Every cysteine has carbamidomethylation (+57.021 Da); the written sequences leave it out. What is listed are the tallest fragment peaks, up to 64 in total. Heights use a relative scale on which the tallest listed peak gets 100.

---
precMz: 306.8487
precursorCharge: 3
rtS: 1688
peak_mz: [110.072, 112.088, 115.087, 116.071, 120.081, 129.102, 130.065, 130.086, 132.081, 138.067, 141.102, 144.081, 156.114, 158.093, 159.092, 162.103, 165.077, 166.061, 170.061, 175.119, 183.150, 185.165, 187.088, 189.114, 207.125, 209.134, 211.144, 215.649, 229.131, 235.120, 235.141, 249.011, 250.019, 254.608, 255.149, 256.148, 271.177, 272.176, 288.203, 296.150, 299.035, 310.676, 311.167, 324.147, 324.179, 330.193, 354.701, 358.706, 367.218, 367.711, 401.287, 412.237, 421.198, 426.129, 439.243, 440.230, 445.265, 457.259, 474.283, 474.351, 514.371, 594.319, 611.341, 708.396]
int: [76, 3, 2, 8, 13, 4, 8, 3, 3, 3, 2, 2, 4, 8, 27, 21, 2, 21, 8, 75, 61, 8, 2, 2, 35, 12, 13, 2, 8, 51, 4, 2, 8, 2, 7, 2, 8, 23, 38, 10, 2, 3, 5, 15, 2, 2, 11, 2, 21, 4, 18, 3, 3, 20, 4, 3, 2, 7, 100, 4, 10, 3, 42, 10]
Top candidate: PIPHWIR, 0.99
PTMs: none
Elemental formula: C45H67N13O8
Calculated monoisotopic mass: 917.5236 Da
Bond coverage: 5 of 6
Measured neutral mass: 917.524 Da
Stretches of unproven order: P1-I2
Interpreted peaks: y3 474.283; imm. H 110.072; y1 175.119; a2 183.150; internal PH 235.120; y4 611.341; y2 288.203; internal PH-CO 207.125; imm. W 159.092; internal HW 324.147; b2 211.144; y5++ 354.701; y5 708.396; internal HW-CO 296.150; y2-NH3 271.177; y3-NH3++ 229.131; y1-NH3 158.093; y3-NH3 457.259; imm. R-NH3 112.088; internal PHW 421.198; y4-NH3 594.319

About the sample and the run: Material from Arabidopsis thaliana was analysed. Sample details: material: seedlings, 3 days old; strain: Col-0; genotype: pACTIN2::FLAG-eL18y transgenic; extract: anti-FLAG immunoprecipitate; method: in-gel digest, nanoLC-MS/MS Q Exactive. Digestion: trypsin. Note that fragmentation was by HCD.